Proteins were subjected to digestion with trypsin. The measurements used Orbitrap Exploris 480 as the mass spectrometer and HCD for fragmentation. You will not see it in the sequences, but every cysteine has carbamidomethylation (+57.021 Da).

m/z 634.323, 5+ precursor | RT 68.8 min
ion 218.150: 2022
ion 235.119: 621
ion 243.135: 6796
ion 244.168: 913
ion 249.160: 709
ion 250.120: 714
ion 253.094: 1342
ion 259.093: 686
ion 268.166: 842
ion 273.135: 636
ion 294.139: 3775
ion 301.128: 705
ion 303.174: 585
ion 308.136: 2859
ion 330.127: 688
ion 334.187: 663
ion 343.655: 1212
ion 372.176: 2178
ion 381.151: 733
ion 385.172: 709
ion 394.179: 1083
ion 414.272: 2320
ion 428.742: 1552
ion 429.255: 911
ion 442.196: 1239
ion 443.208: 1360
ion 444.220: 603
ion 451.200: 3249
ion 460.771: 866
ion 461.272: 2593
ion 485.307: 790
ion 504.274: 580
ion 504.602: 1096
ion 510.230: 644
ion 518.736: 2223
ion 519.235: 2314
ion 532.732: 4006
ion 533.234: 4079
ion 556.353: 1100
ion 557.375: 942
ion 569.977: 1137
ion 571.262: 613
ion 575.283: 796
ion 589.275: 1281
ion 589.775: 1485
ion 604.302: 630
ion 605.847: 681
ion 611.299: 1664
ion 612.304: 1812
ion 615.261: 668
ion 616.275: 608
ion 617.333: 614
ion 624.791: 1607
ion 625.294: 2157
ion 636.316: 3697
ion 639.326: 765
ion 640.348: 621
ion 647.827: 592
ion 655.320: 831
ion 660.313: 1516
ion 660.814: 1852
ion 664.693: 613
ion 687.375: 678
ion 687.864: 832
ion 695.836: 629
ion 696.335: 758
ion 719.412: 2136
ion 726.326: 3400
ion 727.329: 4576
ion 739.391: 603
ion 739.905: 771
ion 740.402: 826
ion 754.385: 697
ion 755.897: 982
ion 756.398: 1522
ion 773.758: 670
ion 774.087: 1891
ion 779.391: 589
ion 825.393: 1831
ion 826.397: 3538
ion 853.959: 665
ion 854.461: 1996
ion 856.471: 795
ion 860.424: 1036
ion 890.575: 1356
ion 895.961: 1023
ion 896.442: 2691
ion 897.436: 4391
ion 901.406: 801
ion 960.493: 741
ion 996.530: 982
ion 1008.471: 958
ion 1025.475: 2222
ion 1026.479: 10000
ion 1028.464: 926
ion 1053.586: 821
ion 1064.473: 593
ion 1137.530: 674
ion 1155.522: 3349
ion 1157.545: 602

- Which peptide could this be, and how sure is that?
  HDQPHATNYIAAAAPVHYASPVHYAAPVAK [99%]

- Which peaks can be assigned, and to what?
  218.150: y(2), 253.094: b(2), 268.166: int(APV), 308.136: b(5)(2+), 334.187: int(PVH), 343.655: b(6)(2+), 381.151: b(3), 385.172: b(7)-H2O(2+), 394.179: b(7)(2+), 414.272: y(4), 428.742: y(8)(2+), 442.196: b(8)-H2O(2+), 443.208: int(HYAA), 451.200: b(8)(2+), 485.307: y(5), 504.274: y(14)(3+), 532.732: b(9)(2+), 533.234: b(9)(2+) isotope, 556.353: y(6), 589.275: b(10)(2+), 589.775: b(10)(2+) isotope, 615.261: b(5), 616.275: b(11)-NH3(2+), 624.791: b(11)(2+), 625.294: b(11)(2+) isotope, 639.326: int(PVHYAA), 655.320: int(PVHYAS), 660.313: b(12)(2+), 660.814: b(12)(2+) isotope, 687.375: y(13)(2+), 695.836: b(13)(2+), 696.335: b(13)(2+) isotope, 719.412: y(7), 755.897: y(14)(2+), 756.398: y(22)(3+), 853.959: y(16)(2+), 856.471: y(8), 901.406: b(8)

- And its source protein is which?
  Cuticle protein (bmwcp1b, Q9BPR8), residues 92 to 121 (not unique: other genes encoding it, 3).